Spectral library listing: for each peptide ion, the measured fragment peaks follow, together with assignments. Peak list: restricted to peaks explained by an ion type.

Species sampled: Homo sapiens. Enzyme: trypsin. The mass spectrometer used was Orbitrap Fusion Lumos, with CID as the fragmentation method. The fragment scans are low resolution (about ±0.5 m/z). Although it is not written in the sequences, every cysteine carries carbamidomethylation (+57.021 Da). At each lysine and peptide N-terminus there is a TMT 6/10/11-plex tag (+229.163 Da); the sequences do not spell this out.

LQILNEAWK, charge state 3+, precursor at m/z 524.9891
159.11 = 3 [imm. W]
281.74 = 8 [y2^2+]
317.21 = 5 [y3^2+]
349.27 = 4 [b4^2+]
376.36 = 50 [y1]
377.36 = 3 [y1 isotope]
381.83 = 2 [y4^2+]
406.34 = 4 [b5^2+]
438.83 = 5 [y5^2+]
470.88 = 63 [b6^2+]
506.41 = 100 [b7^2+]
562.37 = 74 [y2]
563.29 = 8 [y2 isotope]
584.40 = 6 [b3]
599.45 = 39 [b8^2+]
633.42 = 14 [y3]
634.37 = 2 [y3 isotope]
697.49 = 15 [b4]
698.44 = 2 [b4 isotope]
811.53 = 4 [b5]
940.56 = 5 [b6]
941.52 = 1 [b6 isotope]
994.54 = 2 [b7-NH3]
1011.58 = 17 [b7]
1012.58 = 3 [b7 isotope]
How sure: 0.99